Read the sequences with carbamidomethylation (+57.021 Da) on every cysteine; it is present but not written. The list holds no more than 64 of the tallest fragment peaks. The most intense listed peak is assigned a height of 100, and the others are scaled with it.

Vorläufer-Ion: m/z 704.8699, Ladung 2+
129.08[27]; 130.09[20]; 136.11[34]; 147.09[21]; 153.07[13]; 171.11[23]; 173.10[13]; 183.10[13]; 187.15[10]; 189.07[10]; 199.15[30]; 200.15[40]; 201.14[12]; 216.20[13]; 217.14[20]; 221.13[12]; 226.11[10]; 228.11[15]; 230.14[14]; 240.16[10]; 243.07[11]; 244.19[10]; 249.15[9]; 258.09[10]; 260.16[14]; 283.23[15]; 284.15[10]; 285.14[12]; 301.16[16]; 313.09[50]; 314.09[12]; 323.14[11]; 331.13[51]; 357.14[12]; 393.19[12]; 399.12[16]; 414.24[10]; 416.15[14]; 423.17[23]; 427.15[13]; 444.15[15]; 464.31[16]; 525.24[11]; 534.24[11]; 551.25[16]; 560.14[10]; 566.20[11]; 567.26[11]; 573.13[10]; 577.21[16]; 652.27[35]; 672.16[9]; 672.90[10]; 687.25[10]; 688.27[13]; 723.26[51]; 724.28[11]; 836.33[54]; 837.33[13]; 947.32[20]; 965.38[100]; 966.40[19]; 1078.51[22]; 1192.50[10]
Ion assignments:
y1: 147.09
y2: 260.16
y3: 423.17
y4: 551.25
y5: 652.27
y6: 723.26
y7: 836.33
y8: 965.38
y9: 1078.51
y10: 1192.50
b2: 217.14
b3: 331.13
b4: 444.15
b5: 573.13
y1-H2O: 129.08
y2-NH3: 243.07
y4-NH3: 534.24
b2-NH3: 200.15
b3-H2O: 313.09
b4-NH3: 427.15
a2: 189.07
a4: 416.15
imm. Y: 136.11
y6 iso1: 724.28
y7 iso1: 837.33
y8 iso1: 966.40
Top candidate: N[Deamidated]TNIEIATQYIK
Probability correct: 0.90
Next best: NTN[Deamidated]IEIATQYIK [0.05]
Formula: C62H101N15O22; Calculated monoisotopic mass: 1407.7246 Da; Mass error: +0.5 ppm; Bonds covered: 10 of 11

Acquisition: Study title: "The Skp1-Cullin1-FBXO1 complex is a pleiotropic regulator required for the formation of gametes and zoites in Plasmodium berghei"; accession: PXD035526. Sample organism: Plasmodium berghei anka. Experimental condition: strain: ANKA; extract: anti-HA co-immunoprecipitation. Expect fragment mass errors of up to 0.5 m/z.